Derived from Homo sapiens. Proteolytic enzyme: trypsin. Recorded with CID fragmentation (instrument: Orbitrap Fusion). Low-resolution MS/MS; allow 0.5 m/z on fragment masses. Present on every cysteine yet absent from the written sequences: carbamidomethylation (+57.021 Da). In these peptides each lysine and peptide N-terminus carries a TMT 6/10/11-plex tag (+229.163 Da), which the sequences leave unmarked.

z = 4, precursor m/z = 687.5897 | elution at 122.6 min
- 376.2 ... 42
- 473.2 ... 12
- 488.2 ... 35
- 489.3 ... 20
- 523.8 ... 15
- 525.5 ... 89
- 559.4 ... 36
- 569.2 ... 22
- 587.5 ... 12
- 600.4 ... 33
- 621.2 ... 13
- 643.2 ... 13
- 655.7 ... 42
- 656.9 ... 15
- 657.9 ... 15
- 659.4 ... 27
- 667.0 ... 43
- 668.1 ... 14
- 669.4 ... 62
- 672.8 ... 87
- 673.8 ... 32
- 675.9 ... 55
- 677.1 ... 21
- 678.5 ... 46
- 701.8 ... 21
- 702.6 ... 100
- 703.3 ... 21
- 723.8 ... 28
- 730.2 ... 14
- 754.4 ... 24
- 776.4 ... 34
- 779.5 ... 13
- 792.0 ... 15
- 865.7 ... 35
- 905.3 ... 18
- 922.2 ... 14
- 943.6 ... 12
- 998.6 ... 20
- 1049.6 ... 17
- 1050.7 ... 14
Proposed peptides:
- EGAHGLVGVPWAPGGDLEGCAPDTR	90%
Mods: only the fixed ones
Precursor mass error: -1.4 ppm
Matched intensity: 45%
Cleavages seen: 9 of 24
Protein match: E3 ubiquitin-protein ligase RNF149 (RNF149, Q8NC42)
Residues: 71-95
Taxon: Homo sapiens
Neutral mass: 2746.330 Da
Explained peaks: 702.6: b12^2, 525.5: b9^2, 672.8: y13^2, 667.0: b11^2, 559.4: y5, 865.7: b16^2, 488.2: y4, 776.4: y7, 905.3: y8, 1049.6: b9, 922.2: b17^2, 1050.7: b9+i, 779.5: b14^2